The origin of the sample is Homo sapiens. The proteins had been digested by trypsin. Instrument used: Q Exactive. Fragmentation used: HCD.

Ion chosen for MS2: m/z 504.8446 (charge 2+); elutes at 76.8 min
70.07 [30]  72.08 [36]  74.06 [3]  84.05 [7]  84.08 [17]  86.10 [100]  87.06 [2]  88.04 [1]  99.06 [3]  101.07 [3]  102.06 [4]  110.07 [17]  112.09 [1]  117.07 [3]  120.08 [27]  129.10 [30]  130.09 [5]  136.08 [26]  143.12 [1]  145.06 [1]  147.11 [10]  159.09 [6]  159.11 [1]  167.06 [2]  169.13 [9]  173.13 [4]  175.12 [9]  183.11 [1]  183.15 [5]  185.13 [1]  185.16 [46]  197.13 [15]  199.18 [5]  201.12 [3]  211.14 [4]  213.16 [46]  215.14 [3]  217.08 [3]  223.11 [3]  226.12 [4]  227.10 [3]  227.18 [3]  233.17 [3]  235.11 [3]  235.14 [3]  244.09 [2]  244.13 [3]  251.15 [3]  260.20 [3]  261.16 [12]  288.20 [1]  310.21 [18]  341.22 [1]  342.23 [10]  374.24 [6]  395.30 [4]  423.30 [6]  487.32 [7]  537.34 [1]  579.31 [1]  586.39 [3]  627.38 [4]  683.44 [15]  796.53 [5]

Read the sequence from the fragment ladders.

Precursor neutral mass is 1007.675 Da (m/z 504.8446, charge state 2+).

Take water plus a proton (19.018) as the start and read the y series from the C-terminus:
y1 147.11: +128.09 = K
y2 261.16: +114.05 = N
y3 374.24: +113.08 = L/I
y4 487.32: +113.08 = L/I
y5 586.39: +99.07 = V
y6 683.44: +97.05 = P
y7 796.53: +113.09 = L/I
Intact peptide (MH+) less the final y ion: 212.15 = maybe L/I + V; order not shown

b ladder from the N-terminus, baseline proton = 1.007:
b2 213.16: +212.15 = maybe L/I + V; order not shown
b4 423.30: +210.14 = maybe L/I + P; order not shown

Combined: (212.15 Da)LPVLLNK. These steps give only the mass of each gap. Any L could be I.

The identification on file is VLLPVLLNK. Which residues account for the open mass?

- VL: calculated 212.152, observed 212.15
The peptide's calculated mass is 1007.674 Da.

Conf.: 0.99
Fragment annotation: 70.07: imm. P | 72.08: imm. V | 84.08: imm. K-NH3 | 86.10: imm. L/I | 87.06: imm. N | 129.10: y1-H2O | 130.09: y1-NH3 | 147.11: y1 | 169.13: PV-CO internal | 183.15: LP-CO internal | 185.16: a2 | 197.13: PV internal | 199.18: LL-CO internal | 211.14: LP internal | 213.16: b2 | 227.18: LL internal | 244.13: y2-NH3 | 261.16: y2 | 310.21: LPV internal | 341.22: LLN internal | 342.23: y6²⁺ | 374.24: y3 | 395.30: a4 | 423.30: b4 | 487.32: y4 | 537.34: PVLLN internal | 586.39: y5 | 683.44: y6 | 796.53: y7